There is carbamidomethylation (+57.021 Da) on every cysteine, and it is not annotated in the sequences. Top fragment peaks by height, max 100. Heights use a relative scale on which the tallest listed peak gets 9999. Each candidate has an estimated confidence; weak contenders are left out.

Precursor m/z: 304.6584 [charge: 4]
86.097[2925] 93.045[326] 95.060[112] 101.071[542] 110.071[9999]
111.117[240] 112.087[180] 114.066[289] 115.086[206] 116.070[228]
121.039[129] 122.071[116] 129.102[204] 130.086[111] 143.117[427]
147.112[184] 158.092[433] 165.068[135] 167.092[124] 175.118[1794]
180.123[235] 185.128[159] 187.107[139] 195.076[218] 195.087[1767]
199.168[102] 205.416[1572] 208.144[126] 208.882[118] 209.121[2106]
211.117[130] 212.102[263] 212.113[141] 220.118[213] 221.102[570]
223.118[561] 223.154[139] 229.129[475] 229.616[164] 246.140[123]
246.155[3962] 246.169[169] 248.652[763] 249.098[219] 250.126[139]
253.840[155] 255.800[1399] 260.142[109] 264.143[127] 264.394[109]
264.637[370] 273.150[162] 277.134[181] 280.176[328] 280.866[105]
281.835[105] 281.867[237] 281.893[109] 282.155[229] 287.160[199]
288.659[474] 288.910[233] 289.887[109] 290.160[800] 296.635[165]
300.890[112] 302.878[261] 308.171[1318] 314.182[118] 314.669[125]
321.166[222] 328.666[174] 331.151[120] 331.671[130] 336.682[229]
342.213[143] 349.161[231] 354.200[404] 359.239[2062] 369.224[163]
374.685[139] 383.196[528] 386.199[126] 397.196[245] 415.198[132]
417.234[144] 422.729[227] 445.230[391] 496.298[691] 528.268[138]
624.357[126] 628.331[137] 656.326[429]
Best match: HGIHM[Oxidation]QHIAR - firm
Molecular formula: C51H82N20O13S
Backbone bonds with an ion: 8 of 9
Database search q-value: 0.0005
Protein match: Low molecular weight phosphotyrosine protein phosphatase (Acp1, Q9D358)
Stretches of unproven order: H1-G2
Assigned peaks: y1 175.118, y2 246.155, y3 359.239, y3^2+ 180.123, y4 496.298, y4^2+ 248.652, y5 624.357, y6^2+ 386.199, b2 195.087, b3 308.171, b4 445.230, b4^2+ 223.118, b5^2+ 296.635, y1-17 158.092, y2-17 229.129, y3-17 342.213, y6-64^2+ 354.200, b3-18 290.160, b5-64 528.268, b6-64 656.326, a2 167.092, a3 280.176, a4 417.234, prec-64^4+ 288.659, int(IA) 185.128, imm. L/I 86.097, imm. Q 101.071, imm. H 110.071, imm. R-17 112.087, prec-64^4+ isotope 288.910

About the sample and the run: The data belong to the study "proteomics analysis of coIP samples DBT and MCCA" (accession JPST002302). Sample species: Mus musculus. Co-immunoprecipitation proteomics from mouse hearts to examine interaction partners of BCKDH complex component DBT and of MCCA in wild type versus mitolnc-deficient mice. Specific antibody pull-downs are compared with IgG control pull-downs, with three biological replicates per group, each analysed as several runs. Recorded for this sample: treatment: anti-DBT antibody pull-down. Proteins were digested with trypsin. Mass spectrometer Q Exactive, fragmentation HCD.